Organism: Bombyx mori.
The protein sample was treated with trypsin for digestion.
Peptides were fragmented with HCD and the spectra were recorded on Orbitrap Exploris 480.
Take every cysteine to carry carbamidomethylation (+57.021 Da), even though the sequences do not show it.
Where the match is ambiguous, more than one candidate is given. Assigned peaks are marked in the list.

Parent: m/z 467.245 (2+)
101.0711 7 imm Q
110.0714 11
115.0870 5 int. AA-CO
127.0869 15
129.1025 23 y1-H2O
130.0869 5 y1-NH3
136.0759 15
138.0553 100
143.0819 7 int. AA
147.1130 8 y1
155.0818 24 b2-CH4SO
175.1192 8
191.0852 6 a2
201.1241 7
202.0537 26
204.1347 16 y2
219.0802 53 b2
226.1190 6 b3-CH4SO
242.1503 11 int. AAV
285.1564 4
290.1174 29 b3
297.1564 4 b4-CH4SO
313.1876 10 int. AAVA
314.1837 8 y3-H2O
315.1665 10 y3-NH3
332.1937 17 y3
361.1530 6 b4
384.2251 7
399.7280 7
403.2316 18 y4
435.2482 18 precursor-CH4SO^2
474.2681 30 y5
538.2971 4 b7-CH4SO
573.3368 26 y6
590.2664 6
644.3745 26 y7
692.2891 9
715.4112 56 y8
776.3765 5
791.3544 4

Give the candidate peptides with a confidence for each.
AM(+15.99)AAVAAQGK
Reliability: 99%

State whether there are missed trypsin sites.
No missed cleavages.

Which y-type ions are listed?
y1, y2, y3, y4, y5, y6, y7 and y8.